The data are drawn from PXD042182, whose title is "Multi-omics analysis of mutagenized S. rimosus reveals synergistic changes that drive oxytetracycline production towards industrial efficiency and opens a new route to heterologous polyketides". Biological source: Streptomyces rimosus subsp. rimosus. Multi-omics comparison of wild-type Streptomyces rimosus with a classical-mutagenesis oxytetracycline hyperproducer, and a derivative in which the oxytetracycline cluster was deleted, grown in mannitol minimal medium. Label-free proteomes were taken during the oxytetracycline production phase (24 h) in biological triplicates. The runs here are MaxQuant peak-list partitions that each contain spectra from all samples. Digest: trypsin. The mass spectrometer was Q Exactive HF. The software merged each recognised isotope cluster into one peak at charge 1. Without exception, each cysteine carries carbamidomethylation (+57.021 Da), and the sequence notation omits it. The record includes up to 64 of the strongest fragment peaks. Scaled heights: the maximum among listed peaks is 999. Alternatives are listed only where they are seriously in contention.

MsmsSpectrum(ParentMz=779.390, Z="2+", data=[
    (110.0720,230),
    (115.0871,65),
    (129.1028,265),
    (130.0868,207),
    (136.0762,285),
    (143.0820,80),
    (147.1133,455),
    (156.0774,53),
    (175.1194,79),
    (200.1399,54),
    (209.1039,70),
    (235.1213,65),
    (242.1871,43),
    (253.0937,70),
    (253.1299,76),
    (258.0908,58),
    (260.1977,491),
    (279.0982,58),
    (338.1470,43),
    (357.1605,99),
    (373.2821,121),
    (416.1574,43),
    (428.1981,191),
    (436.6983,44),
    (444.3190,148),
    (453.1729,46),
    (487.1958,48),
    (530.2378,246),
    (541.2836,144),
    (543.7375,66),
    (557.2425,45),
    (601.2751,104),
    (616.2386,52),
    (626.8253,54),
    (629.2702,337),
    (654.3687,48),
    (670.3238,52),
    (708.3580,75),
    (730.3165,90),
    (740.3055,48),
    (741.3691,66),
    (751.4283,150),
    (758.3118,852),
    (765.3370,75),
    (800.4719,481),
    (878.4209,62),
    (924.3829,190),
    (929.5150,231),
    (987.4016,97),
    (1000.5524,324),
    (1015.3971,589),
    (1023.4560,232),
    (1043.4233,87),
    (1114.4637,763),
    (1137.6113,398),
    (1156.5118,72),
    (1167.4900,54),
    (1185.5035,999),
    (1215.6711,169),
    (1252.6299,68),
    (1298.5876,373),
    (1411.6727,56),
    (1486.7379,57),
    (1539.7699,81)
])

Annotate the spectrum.
y1 147.1133 | y2 260.1977 | y3 373.2821 | y4 444.3190 | y7 800.4719 | y8 929.5150 | y9 1000.5524 | y10 1137.6113 | y11 1252.6299 | y11++ 626.8253 | y12++ 708.3580 | y13 1486.7379 | b2 143.0820 | b6 629.2702 | b7 758.3118 | b9 1015.3971 | b10 1114.4637 | b11 1185.5035 | b12 1298.5876 | b13 1411.6727 | y1-H2O 129.1028 | y1-NH3 130.0868 | y2-H2O 242.1871 | b7-H2O 740.3055 | b11-H2O 1167.4900 | a2 115.0871 | a6 601.2751 | a7 730.3165 | a9 987.4016 | HA internal 209.1039 | DH internal 253.0937 | PC internal 258.0908 | YD internal 279.0982 | HAE internal 338.1470 | PCV internal 357.1605 | YDH internal 416.1574 | PCVA internal 428.1981 | DHAE internal 453.1729 | AYDH internal 487.1958 | PCVAI internal 541.2836 | PCVAII internal 654.3687 | immonium H 110.0720 | immonium Y 136.0762

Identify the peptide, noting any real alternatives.
AAYDHAEPCVAIIK (0.99)

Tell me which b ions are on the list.
b2, b6, b7, b9, b10, b11, b12 and b13.

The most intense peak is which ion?
Peak at m/z 1185.5035, assigned b11: the first 11 residues (AAYDHAEPCVA), charge 1+.

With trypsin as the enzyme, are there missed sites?
No, none.